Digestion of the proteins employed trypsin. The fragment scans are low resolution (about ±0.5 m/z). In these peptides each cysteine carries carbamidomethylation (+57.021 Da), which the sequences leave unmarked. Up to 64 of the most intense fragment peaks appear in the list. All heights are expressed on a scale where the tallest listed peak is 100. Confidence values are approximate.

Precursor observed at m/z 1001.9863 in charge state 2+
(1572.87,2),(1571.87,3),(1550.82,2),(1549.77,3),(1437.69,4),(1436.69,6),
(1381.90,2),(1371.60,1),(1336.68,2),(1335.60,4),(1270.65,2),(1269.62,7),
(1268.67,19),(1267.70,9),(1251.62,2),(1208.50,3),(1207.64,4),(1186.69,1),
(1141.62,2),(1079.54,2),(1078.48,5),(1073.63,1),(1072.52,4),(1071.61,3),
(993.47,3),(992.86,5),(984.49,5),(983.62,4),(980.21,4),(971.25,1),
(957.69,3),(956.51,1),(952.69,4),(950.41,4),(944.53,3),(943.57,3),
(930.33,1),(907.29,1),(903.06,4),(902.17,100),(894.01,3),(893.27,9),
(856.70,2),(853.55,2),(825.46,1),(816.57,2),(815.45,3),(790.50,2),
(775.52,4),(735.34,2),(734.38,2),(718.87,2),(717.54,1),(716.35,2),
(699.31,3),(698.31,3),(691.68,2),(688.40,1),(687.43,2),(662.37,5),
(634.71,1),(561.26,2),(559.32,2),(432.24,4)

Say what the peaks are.
y3 +CPR at 432.24 | y4 +E at 561.26 | y5 +T at 662.37 | y6 +K at 790.50 | y7 +C at 950.41 | y8 +Q at 1078.48 | y9 +E at 1207.64 | y10 +Q at 1335.60 | y11 +T at 1436.69 | y12 +L at 1549.77 | y12++ at 775.52 | y15++ +PGV at 902.17 | y16++ +T at 952.69 | b14 at 1571.87 | y15-H2O++ at 893.27 | y8 iso1 at 1079.54 | y9 iso1 at 1208.50 | y10 iso1 at 1336.68 | y11 iso1 at 1437.69 | y12 iso1 at 1550.82 | b14 iso1 at 1572.87

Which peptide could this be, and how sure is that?
1. VTPGVLTQEQCKTECPR: almost certain

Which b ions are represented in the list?
b14.